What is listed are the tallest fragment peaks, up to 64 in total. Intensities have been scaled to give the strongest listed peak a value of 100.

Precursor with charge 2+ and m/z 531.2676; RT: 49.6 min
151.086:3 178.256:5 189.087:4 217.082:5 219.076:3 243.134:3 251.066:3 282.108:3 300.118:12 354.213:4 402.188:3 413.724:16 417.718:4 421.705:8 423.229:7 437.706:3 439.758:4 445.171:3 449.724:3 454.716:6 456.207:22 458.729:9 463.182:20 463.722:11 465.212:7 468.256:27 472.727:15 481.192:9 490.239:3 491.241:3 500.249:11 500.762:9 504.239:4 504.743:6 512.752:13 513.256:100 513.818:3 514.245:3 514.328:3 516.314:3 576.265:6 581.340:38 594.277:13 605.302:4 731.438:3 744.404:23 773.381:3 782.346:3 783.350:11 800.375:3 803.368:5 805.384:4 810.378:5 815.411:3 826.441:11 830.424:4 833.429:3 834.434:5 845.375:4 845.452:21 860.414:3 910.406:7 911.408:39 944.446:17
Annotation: y(3) +HVV (354.213), y(4) +N (468.256), y(5) +I (581.340), y(6) +Y (744.404), y(7) +T (845.452), y(7)++ (423.229), b(2) +DT (217.082), b(4) +TY (481.192), b(5) +I (594.277), b(7) +NH (845.375), b(8) +V (944.446), b(8)++ (472.727), b(3)-H2O (300.118), b(4)-H2O (463.182), b(5)-H2O (576.265), b(8)-H2O++ (463.722), a(2) (189.087)
Proposed sequence: DTTYINHVV
How sure: confident
Share of listed intensity explained: 38%; Backbone bonds with an ion: 7 of 8; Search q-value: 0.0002; From protein: Cathepsin Z (CTSZ, Q9UBR2); Location: 235-243; Protein's organism: Homo sapiens

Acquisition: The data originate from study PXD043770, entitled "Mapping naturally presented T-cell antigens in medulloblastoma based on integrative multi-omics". The sample comes from Homo sapiens. Measurement was carried out with no protease digestion. Peptides were fragmented with CID and the spectra were recorded on Orbitrap Fusion Lumos.